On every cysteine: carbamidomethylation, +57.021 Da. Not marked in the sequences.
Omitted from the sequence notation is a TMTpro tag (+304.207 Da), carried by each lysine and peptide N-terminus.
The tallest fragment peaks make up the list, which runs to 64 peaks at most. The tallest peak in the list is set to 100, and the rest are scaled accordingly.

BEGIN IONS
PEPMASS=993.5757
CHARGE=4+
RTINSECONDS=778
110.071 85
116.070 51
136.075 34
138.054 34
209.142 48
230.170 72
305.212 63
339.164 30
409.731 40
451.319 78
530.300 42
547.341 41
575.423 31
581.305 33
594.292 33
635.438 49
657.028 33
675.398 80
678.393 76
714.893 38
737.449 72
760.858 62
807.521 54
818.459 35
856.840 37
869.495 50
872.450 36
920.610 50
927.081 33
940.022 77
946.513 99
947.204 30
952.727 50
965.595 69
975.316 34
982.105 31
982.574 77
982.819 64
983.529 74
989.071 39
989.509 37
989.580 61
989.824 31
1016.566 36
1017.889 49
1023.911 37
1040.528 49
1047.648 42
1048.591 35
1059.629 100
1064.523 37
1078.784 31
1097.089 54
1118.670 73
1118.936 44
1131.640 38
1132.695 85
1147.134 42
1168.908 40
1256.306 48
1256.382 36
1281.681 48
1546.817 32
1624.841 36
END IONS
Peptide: ELQEQLARQQVH[+15.9949]VELDVAKPDLTAALK (prob. 0.30); else anything else (prob. 0.70)
What each peak is:
ion	m/z
y1	451.319
y3	635.438
y5	807.521
y6	920.610
y8	1132.695
y13 2+	982.105
b2	547.341
b3	675.398
b19 3+	947.204
b21 3+	1017.889
precursor-H2O 4+	989.071
immonium H	110.071
tag ion	305.212

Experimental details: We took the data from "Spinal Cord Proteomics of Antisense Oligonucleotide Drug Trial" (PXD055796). organism=Homo sapiens. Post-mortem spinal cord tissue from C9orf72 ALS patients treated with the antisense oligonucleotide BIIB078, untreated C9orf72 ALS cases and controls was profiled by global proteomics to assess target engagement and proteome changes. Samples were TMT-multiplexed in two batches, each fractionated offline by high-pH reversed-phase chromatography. Sample conditions: run type: fraction series; material: spinal cord tissue; extract: high-pH reversed-phase peptide fraction; fraction: 05. Peptides were generated by digestion with trypsin. Acquisition details: instrument Orbitrap Astral, fragmentation HCD.